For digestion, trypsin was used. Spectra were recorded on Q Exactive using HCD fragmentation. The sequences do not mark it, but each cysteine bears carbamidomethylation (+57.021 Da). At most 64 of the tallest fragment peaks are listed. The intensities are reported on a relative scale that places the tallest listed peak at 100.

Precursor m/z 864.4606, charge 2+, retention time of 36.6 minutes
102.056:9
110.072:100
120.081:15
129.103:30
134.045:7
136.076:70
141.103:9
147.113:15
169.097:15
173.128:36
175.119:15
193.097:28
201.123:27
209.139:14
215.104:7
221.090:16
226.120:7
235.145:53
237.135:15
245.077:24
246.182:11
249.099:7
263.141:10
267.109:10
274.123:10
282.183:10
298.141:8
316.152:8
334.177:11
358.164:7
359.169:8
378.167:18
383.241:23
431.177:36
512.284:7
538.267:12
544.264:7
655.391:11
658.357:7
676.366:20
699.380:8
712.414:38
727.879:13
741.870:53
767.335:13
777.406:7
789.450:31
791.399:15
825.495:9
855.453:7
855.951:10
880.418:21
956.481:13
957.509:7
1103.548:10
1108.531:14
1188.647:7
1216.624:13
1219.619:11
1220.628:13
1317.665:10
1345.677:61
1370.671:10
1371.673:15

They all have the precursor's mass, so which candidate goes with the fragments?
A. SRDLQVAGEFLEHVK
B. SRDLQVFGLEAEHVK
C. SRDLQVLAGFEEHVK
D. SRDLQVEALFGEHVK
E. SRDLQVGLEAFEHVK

A, namely SRDLQVAGEFLEHVK. The b and y ion matches total 12 for A, 10 for B, 10 for C, 10 for D and 10 for E.

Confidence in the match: very high
Peak labels:
m/z 110.072: imm H
m/z 1345.677: b12
m/z 741.870: b13++
m/z 129.103: y1-H2O
m/z 383.241: y3
m/z 676.366: y12-H2O++
m/z 147.113: y1
m/z 791.399: b14++
m/z 120.081: imm F
m/z 956.481: b9
m/z 1216.624: b11
m/z 246.182: y2
m/z 1103.548: b10
m/z 855.951: parent-NH3++
m/z 102.056: imm E
m/z 359.169: b3
m/z 699.380: b6
m/z 1188.647: a11
m/z 855.453: parent-H2O++
m/z 512.284: y4